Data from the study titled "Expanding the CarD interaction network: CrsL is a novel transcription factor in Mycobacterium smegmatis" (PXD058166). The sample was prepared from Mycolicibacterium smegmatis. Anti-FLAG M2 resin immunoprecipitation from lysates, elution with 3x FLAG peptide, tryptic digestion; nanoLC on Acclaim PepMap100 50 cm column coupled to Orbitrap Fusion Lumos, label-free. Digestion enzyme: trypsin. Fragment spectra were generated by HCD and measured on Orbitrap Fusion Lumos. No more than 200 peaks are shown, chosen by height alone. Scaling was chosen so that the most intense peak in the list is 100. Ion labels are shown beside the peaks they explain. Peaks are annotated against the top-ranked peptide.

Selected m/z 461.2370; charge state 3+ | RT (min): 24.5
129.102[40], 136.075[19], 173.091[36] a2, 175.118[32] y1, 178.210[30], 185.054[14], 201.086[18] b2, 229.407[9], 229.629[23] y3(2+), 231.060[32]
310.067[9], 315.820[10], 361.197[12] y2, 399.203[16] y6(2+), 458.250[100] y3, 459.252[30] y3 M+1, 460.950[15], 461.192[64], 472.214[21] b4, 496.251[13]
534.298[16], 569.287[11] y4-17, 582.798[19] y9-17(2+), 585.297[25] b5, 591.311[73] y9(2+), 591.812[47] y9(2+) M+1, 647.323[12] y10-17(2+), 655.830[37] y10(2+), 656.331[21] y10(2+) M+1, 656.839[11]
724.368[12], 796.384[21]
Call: AEDRLPNQPWR
Chance of being right: 0.99
Could also be: nothing close
Mods: none
Molecular formula: C60H92N20O18
Monoisotopic mass: 1380.6898 Da
Intensity explained: 63%
From protein: FtsK domain-containing protein (MSMEI_0062, I7G2E5)
Organism: Mycolicibacterium smegmatis
Neutral mass: 1380.689 Da